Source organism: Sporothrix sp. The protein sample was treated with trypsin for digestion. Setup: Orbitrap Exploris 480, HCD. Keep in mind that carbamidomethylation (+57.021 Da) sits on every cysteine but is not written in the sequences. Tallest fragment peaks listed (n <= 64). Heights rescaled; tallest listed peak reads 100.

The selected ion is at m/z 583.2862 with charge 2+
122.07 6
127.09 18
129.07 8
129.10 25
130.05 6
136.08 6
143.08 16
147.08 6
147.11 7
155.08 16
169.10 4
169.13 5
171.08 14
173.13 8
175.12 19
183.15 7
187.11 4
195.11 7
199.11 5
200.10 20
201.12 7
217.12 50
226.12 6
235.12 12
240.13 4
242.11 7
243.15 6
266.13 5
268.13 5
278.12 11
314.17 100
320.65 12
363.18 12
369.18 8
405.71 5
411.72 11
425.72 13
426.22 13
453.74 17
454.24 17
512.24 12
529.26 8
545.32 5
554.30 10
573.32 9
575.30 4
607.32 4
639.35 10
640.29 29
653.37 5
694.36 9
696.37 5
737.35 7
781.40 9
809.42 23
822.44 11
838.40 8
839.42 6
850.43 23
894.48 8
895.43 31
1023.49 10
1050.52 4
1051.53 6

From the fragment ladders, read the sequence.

A neutral mass of 1164.558 Da follows from the precursor at m/z 583.2862 with charge 2+.

From the C-terminus, the y series, with water plus one proton (19.018) as its origin:
y1 175.12: +156.10 = R
y 607.32: +432.20 = an unassigned stretch
y 694.36: +87.04 = S
y 781.40: +87.04 = S
y 838.40: +57.00 = G
y 895.43: +57.03 = G
y 1023.49: +128.06 = perhaps Q, or A + G (order unknown)
From the last y ion to the whole peptide (MH+): 142.08 = maybe A + A

Series: b; read from: N-terminus; start: a proton (1.007):
b2 143.08: +142.07 = maybe A + A
b3 200.10: +57.02 = G

Given the precursor mass, the b ion at 200.10 and the y ion at 895.43 break bonds that are 71.04 apart: A

Putting the steps together: {142.07}GAGGSS{432.20}R. This is not a full sequence.

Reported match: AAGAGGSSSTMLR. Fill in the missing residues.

142.07 Da is AA, whose residues add up to 142.074.
432.20 Da is STML, whose residues add up to 432.204.
Peptide mass: 1164.556 Da (calculated).

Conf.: firm
Peaks accounted for: {"143.08": "b2", "175.12": "y1", "200.10": "b3", "607.32": "y5", "694.36": "y6", "781.40": "y7", "838.40": "y8", "895.43": "y9", "1023.49": "y11"}